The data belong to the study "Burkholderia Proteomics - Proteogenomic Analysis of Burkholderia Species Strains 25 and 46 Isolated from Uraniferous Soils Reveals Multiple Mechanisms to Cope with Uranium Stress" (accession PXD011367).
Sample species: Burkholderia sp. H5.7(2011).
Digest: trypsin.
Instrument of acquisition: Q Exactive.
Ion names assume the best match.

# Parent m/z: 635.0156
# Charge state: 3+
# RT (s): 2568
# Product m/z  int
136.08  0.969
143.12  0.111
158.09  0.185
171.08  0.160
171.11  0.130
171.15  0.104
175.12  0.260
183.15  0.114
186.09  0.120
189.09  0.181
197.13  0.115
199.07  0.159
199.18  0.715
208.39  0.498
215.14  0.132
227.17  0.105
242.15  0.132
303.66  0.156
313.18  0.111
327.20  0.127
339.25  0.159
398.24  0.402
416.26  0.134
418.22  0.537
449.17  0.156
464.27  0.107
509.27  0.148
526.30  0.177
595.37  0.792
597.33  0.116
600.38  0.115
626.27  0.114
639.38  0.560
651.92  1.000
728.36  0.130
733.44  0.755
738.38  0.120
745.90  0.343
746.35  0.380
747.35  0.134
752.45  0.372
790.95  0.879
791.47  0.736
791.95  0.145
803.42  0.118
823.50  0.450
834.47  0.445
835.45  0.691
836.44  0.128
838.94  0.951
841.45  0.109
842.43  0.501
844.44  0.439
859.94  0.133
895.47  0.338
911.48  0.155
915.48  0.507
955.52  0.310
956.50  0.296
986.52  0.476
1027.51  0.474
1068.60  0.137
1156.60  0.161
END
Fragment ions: 175.12 (y1), 738.38 (y6), 835.45 (y7), 418.22 (y7²⁺), 745.90 (y13²⁺), 803.42 (y14²⁺), 838.94 (y15²⁺), 895.47 (y16²⁺), 227.17 (b2), 842.43 (b8), 955.52 (b9), 1068.60 (b10), 158.09 (y1-NH3), 526.30 (b10-NH3²⁺), 199.18 (a2)
Assignment: LLADGRTDLLPNFKSSR (0.99)
Mods: none; Theoretical neutral mass: 1902.0323 Da; Intensity explained: 28%; Order not fixed by the main ion series: G5-D8, N12-S16